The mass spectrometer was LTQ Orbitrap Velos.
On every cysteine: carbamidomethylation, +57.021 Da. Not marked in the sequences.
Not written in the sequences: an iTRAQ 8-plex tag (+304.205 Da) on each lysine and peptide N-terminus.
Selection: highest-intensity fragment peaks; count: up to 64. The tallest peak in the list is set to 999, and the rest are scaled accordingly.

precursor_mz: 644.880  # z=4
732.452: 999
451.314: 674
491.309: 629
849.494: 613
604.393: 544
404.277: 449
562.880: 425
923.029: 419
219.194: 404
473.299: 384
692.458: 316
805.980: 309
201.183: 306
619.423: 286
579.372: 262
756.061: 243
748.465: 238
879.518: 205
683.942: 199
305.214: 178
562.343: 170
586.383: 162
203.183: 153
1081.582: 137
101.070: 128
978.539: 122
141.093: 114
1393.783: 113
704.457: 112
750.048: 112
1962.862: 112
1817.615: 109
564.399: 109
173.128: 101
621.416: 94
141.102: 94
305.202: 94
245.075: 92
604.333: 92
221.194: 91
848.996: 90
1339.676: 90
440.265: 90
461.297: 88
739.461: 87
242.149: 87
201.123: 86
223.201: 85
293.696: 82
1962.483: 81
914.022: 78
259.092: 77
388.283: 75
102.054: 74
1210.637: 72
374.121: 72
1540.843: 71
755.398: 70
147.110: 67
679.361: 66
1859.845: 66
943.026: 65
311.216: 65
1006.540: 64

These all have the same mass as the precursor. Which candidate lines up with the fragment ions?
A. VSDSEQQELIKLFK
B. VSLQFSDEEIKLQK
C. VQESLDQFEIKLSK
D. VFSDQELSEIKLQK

Answer: B (VSLQFSDEEIKLQK).

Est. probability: 0.99
Matched peaks: 101.07: Imm-Q, 102.05: Imm-E, 173.13: internal-SL-CO, 201.12: internal-SL, 242.15: internal-LQ, 245.08: internal-DE, 259.09: internal-EE, 305.21: intact tag, 374.12: internal-DEE, 404.28: b1, 451.31: y1, 473.30: b2-H2O, 491.31: b2, 562.34: y2-NH3, 562.88: y4++, 579.37: y2, 586.38: b3-H2O, 604.39: b3, 619.42: y5++, 683.94: y6++, 692.46: y3, 704.46: a4, 732.45: b4, 739.46: y7-H2O++, 748.47: y7++, 805.98: y8++, 849.49: y9++, 879.52: b5, 914.02: y10-H2O++, 923.03: y10++, 943.03: b11++, 978.54: y11-NH3++, 1081.58: b7, 1210.64: b8, 1339.68: b9